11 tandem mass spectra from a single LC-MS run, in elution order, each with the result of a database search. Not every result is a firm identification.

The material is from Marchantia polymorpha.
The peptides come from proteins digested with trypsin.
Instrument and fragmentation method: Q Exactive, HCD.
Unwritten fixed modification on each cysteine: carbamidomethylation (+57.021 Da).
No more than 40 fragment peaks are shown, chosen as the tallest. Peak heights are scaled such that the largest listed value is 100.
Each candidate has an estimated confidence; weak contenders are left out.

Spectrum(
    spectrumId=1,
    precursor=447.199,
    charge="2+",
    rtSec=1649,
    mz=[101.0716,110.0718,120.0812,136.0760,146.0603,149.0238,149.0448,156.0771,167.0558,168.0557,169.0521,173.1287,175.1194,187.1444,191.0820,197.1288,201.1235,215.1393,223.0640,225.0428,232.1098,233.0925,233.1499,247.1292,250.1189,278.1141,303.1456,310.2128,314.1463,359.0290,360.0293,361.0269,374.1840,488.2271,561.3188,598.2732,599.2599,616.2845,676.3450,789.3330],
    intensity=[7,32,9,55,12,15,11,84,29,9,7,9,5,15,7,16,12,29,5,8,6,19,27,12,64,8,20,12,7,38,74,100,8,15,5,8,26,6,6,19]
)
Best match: NYQNAFH, 99%
Share of listed intensity explained: 40% | Bond coverage: 5 of 6 | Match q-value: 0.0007 | Observed mass: 892.383 Da | Termini: one end was not made by the enzyme
Peak annotations:
m/z 156.0771: y1
m/z 250.1189: a2
m/z 136.0760: imm Y
m/z 110.0718: imm H
m/z 599.2599: y5-NH3
m/z 303.1456: y2
m/z 488.2271: y4
m/z 120.0812: imm F
m/z 374.1840: y3
m/z 278.1141: b2
m/z 101.0716: imm Q
m/z 314.1463: int(QNA)
m/z 616.2845: y5

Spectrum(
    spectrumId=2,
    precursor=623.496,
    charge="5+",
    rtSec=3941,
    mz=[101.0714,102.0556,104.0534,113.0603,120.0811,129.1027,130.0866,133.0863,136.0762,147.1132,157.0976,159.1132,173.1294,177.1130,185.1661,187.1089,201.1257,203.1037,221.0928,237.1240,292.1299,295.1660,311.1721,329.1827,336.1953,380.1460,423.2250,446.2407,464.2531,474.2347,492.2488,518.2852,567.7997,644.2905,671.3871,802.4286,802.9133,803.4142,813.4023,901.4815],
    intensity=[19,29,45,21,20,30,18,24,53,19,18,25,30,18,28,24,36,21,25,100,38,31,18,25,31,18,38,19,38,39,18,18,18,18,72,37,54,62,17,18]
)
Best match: TTDVTGSVESVETDKGEETNMVMPGDRVK isolated at M+2, 60%
Observed mass: 3112.444 Da (M+2 peak)
Peak annotations:
m/z 671.3871: y6
m/z 104.0534: imm M
m/z 802.4286: y7
m/z 336.1953: y6 2+
m/z 129.1027: y1-H2O
m/z 102.0556: imm E
m/z 203.1037: b2
m/z 147.1132: y1
m/z 644.2905: b7-H2O
m/z 130.0866: y1-NH3

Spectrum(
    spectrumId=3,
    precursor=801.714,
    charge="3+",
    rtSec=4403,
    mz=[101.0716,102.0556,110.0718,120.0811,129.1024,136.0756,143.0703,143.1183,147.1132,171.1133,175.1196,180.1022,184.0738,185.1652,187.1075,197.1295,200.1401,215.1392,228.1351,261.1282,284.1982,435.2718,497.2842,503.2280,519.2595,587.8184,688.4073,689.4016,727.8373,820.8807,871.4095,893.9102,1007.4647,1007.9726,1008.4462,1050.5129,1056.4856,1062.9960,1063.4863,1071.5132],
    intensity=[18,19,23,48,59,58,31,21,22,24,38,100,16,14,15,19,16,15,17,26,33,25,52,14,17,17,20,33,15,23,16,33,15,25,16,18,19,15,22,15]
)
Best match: LM(+15.99)QNLFNASSTEEDNEKFLR isolated at M+1, 85%
Share of listed intensity explained: 35% | Bond coverage: 8 of 19 | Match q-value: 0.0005 | Observed mass: 2402.120 Da (M+1 peak)
Peak annotations:
m/z 120.0811: imm F
m/z 175.1196: y1
m/z 893.9102: y15 2+
m/z 261.1282: b2
m/z 1007.9726: y17 2+ M+1
m/z 435.2718: y3
m/z 102.0556: imm E
m/z 197.1295: b2-CH4SO
m/z 1050.5129: y8
m/z 101.0716: imm Q
m/z 519.2595: int(NEKF)
m/z 727.8373: y12 2+
m/z 1071.5132: y18 2+
m/z 1062.9960: y18-NH3 2+
m/z 1007.4647: y17 2+
m/z 503.2280: b4

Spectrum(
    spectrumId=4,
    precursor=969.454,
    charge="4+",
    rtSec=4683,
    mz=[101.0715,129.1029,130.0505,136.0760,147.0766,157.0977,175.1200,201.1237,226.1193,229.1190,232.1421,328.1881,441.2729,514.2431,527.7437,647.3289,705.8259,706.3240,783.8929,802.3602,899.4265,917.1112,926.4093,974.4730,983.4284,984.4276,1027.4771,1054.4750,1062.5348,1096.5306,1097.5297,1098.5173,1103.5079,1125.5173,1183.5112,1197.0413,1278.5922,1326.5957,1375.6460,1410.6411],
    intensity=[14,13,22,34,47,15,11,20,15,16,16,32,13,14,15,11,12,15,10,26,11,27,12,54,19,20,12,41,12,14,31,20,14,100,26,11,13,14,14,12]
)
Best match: TMGQRPYGYAPPYSVEEPQLAQNIEAGGYSSYHGR isolated at M+1, 90%
Share of listed intensity explained: 63% | Bond coverage: 13 of 34 | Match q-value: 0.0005 | Observed mass: 3873.787 Da (M+1 peak)
Peak annotations:
m/z 1125.5173: b10
m/z 974.4730: y18 2+
m/z 1054.4750: b9
m/z 136.0760: imm Y
m/z 917.1112: y25 3+
m/z 1183.5112: y11
m/z 984.4276: y9 M+1
m/z 201.1237: int(VE-CO)
m/z 983.4284: y9
m/z 229.1190: int(VE)
m/z 232.1421: y2
m/z 706.3240: y6
m/z 527.7437: b9 2+
m/z 226.1193: int(PQ)
m/z 1103.5079: y20 2+
m/z 1326.5957: y24 2+
m/z 101.0715: imm Q
m/z 1278.5922: y12-H2O
m/z 705.8259: y13 2+
m/z 926.4093: y8
m/z 1410.6411: y13
m/z 175.1200: y1
m/z 899.4265: b16 2+

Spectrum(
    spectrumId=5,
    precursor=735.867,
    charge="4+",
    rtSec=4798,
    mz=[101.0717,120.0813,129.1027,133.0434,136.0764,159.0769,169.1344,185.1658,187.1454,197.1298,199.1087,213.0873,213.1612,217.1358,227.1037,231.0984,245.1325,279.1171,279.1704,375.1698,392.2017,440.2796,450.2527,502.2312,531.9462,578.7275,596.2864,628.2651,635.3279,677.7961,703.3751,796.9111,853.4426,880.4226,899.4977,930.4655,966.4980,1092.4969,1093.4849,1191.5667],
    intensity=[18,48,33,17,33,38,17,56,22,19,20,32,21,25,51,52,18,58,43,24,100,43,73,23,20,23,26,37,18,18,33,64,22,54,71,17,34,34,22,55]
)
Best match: TLCMPFEQPELPEGTVCFSSGKPAKK isolated at M+2, 60%
Observed mass: 2939.439 Da (M+2 peak)
Peak annotations:
m/z 796.9111: y15 2+
m/z 120.0813: imm F
m/z 966.4980: y18 2+
m/z 129.1027: y1-H2O
m/z 375.1698: b3
m/z 187.1454: a2
m/z 853.4426: y16 2+
m/z 197.1298: b2-H2O
m/z 101.0717: imm Q
m/z 133.0434: imm C(cam)

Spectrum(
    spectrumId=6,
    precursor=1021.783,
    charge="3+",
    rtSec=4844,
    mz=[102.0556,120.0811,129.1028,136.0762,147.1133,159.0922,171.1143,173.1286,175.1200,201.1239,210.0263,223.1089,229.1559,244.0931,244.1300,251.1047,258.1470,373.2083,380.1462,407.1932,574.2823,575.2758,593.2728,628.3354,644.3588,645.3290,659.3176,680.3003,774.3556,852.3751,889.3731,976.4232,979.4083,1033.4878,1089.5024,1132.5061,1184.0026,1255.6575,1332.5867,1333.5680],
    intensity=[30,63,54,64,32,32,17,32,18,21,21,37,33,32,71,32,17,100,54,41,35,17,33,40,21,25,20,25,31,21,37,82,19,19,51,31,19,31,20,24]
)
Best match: SGVYWSWNKDSGSFENELSDEASNPEK isolated at M+1, 95%
Share of listed intensity explained: 66% | Bond coverage: 13 of 26 | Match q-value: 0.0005 | Observed mass: 3062.327 Da (M+1 peak)
Peak annotations:
m/z 373.2083: y3
m/z 976.4232: y9
m/z 244.1300: b3
m/z 136.0762: imm Y
m/z 120.0811: imm F
m/z 129.1028: y1-H2O
m/z 1089.5024: y10
m/z 407.1932: b4
m/z 889.3731: y8
m/z 574.2823: y5
m/z 593.2728: b5
m/z 147.1133: y1
m/z 159.0922: imm W
m/z 173.1286: int(LS-CO)
m/z 244.0931: int(EN)
m/z 774.3556: y7
m/z 102.0556: imm E
m/z 645.3290: y6
m/z 680.3003: b6
m/z 201.1239: int(LS)
m/z 1332.5867: y12
m/z 258.1470: y2-H2O

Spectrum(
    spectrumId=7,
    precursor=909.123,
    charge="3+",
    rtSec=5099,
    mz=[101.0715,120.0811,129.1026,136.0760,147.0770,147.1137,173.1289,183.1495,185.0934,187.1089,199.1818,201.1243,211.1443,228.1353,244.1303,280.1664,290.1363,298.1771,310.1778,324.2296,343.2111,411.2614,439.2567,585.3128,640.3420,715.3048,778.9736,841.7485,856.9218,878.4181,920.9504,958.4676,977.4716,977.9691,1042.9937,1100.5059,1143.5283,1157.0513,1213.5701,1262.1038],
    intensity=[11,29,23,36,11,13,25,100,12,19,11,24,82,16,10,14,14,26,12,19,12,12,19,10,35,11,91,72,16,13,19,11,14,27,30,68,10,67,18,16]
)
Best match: LSPLLDMNQSLRPDLSIDCSASYK isolated at M+2, 90%
Share of listed intensity explained: 52% | Bond coverage: 10 of 23 | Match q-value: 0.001 | Observed mass: 2724.347 Da (M+2 peak)
Peak annotations:
m/z 841.7485: y22 3+
m/z 1100.5059: y19 2+
m/z 1157.0513: y20 2+
m/z 136.0760: imm Y
m/z 1042.9937: y18 2+
m/z 977.9691: y17 2+ M+1
m/z 298.1771: b3
m/z 173.1289: a2
m/z 201.1243: b2
m/z 129.1026: y1-H2O
m/z 324.2296: int(PLL)
m/z 439.2567: int(PLLD)
m/z 1262.1038: y22 2+
m/z 280.1664: b3-H2O
m/z 977.4716: y17 2+
m/z 147.1137: y1
m/z 310.1778: y2
m/z 411.2614: b4
m/z 101.0715: imm Q
m/z 147.0770: y2-NH3 2+
m/z 715.3048: y6
m/z 1143.5283: y10

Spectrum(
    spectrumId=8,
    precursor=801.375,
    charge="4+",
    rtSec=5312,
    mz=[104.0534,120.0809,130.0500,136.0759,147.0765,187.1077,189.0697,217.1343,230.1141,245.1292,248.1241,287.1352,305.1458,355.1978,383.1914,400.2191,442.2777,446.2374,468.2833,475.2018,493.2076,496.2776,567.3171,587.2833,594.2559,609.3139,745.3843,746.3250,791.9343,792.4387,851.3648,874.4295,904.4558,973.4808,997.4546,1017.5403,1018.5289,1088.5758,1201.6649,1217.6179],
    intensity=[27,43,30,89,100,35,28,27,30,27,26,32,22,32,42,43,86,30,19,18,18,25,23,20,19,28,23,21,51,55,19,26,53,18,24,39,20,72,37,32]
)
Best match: TCEKESVN(+0.98)NSLNNLMSYPFVEEAVNQGK, 50%; alternatively TCEKESVNN(+0.98)SLNNLMSYPFVEEAVNQGK, 15%; alternatively TCEKESVNNSLNN(+0.98)LMSYPFVEEAVNQGK, 10%; alternatively TCEKESVNNSLN(+0.98)NLMSYPFVEEAVNQGK, 10%
Observed mass: 3201.471 Da
Peak annotations (best match):
m/z 136.0759: imm Y
m/z 120.0809: imm F
m/z 187.1077: y2-NH3
m/z 1217.6179: y11
m/z 446.2374: y4
m/z 609.3139: y11 2+
m/z 104.0534: imm M
m/z 874.4295: y8
m/z 745.3843: y7
m/z 746.3250: b13 2+
m/z 475.2018: b8 2+

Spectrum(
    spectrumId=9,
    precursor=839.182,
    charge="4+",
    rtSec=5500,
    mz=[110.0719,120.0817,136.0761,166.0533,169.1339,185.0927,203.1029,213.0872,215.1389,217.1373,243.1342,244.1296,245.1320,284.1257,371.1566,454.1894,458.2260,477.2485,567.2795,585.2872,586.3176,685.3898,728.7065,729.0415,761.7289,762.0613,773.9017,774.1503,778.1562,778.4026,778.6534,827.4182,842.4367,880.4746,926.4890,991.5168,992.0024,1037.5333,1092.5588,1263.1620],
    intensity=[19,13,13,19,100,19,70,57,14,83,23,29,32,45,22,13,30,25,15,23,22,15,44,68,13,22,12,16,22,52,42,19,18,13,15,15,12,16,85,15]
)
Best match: LMPDASTLLEVPQWNHGLVLADMHVKPGTPS, 90%
Share of listed intensity explained: 73% | Bond coverage: 9 of 30 | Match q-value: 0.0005 | Observed mass: 3352.699 Da | Termini: one end was not made by the enzyme
Peak annotations:
m/z 1092.5588: y20 2+
m/z 217.1373: a2
m/z 203.1029: y2
m/z 729.0415: y20 3+ M+1
m/z 213.0872: int(PD)
m/z 778.4026: y29 4+ M+1
m/z 284.1257: int(PDA)
m/z 728.7065: y20 3+
m/z 778.6534: y29 4+ M+2
m/z 245.1320: b2
m/z 458.2260: y5
m/z 477.2485: y9 2+
m/z 243.1342: int(LE)
m/z 585.2872: int(PDASTL)
m/z 762.0613: y21 3+ M+1
m/z 586.3176: y6
m/z 371.1566: int(PDAS)
m/z 778.1562: y29 4+
m/z 185.0927: y2-H2O
m/z 110.0719: imm H
m/z 842.4367: y23 3+
m/z 685.3898: y7
m/z 1263.1620: y23 2+
m/z 215.1389: int(TL)
m/z 761.7289: y21 3+

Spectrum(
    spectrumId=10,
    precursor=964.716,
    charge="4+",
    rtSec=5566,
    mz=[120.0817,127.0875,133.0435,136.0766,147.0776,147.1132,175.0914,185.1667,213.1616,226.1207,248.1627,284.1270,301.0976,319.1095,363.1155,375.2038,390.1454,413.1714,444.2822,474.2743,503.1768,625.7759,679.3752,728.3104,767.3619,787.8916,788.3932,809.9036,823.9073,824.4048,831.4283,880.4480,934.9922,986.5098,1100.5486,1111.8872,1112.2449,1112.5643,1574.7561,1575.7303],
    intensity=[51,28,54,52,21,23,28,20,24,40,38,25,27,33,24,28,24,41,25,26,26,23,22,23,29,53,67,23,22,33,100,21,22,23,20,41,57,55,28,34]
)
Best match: AMCSAPQELSNDDVDHLLGLIPGEEFAIPEKNDTK isolated at M+2, 60%
Observed mass: 3854.835 Da (M+2 peak)
Peak annotations:
m/z 831.4283: y7
m/z 788.3932: y14 2+ M+1
m/z 133.0435: imm C(cam)
m/z 787.8916: y14 2+
m/z 120.0817: imm F
m/z 1111.8872: y30 3+
m/z 248.1627: y2
m/z 319.1095: int(CSA)
m/z 175.0914: a2
m/z 1574.7561: y14
m/z 301.0976: int(CSA-H2O)
m/z 503.1768: b5-H2O
m/z 284.1270: int(PGE)
m/z 363.1155: b3
m/z 147.1132: y1

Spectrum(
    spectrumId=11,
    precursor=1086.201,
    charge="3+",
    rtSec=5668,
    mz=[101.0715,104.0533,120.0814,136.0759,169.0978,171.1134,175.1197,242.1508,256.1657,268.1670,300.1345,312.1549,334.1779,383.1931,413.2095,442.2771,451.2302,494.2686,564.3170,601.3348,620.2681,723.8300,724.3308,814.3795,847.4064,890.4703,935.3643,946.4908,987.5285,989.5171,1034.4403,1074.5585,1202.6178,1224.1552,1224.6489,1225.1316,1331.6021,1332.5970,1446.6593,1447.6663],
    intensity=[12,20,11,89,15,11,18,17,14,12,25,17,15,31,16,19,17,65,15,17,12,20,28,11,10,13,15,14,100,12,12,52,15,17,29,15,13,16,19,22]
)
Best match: ALAFMGQQVSSFTPVDTCLQSPPTQLFER isolated at M+1, 90%
Share of listed intensity explained: 49% | Bond coverage: 10 of 28 | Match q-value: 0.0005 | Observed mass: 3255.581 Da (M+1 peak)
Peak annotations:
m/z 987.5285: y8
m/z 494.2686: y8 2+
m/z 1074.5585: y9
m/z 383.1931: int(SPPT)
m/z 104.0533: imm M
m/z 175.1197: y1
m/z 451.2302: y3
m/z 312.1549: int(PVD)
m/z 242.1508: int(LQ)
m/z 1202.6178: y10
m/z 564.3170: y4
m/z 946.4908: b9
m/z 256.1657: b3
m/z 890.4703: y7
m/z 101.0715: imm Q
m/z 120.0814: imm F
m/z 847.4064: b8